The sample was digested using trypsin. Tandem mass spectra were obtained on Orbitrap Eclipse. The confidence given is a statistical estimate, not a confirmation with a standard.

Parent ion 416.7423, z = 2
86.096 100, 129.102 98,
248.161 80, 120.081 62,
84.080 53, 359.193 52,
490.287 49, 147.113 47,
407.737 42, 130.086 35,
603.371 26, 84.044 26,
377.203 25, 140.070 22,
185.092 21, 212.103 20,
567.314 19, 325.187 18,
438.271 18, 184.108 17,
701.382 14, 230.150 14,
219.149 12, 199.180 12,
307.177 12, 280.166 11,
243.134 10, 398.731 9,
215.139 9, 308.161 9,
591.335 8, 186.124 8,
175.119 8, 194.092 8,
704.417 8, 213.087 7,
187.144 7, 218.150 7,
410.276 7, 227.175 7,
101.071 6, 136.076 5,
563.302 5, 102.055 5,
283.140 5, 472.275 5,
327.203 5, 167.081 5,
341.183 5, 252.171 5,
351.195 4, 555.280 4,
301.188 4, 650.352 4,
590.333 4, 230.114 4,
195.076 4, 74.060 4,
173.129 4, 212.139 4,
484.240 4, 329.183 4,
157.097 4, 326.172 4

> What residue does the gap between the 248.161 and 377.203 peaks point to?
With a residue mass of 129.043, glutamate (E) matches the gap of 129.042.

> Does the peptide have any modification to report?
No, none.

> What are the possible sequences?
QTLLETK
Conf.: 99%

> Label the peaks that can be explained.
| m/z | ion |
|---|---|
| 74.060 | imm. T |
| 84.044 | imm. E-H2O |
| 84.080 | imm. K-NH3 |
| 86.096 | imm. L/I |
| 101.071 | a1 |
| 102.055 | imm. E |
| 129.102 | y1-H2O |
| 130.086 | y1-NH3 |
| 147.113 | y1 |
| 187.144 | int TL-CO |
| 199.180 | int LL-CO |
| 212.103 | b2-H2O |
| 213.087 | b2-NH3 |
| 215.139 | int TL |
| 227.175 | int LL |
| 230.114 | b2 |
| 230.150 | y2-H2O |
| 243.134 | int LE |
| 248.161 | y2 |
| 325.187 | b3-H2O |
| 326.172 | b3-NH3 |
| 359.193 | y3-H2O |
| 377.203 | y3 |
| 407.737 | p-H2O++ |
| 438.271 | b4-H2O |
| 472.275 | y4-H2O |
| 490.287 | y4 |
| 567.314 | b5-H2O |
| 603.371 | y5 |
| 704.417 | y6 |

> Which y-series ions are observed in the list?
y1, y2, y3, y4, y5 and y6.

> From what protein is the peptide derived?
Photosynthesis system II assembly factor Ycf48/Hcf136-like domain-containing protein (KIW84_074030, A0A9D4ZY36, Pisum sativum), residues 109 to 115.

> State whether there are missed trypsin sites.
No.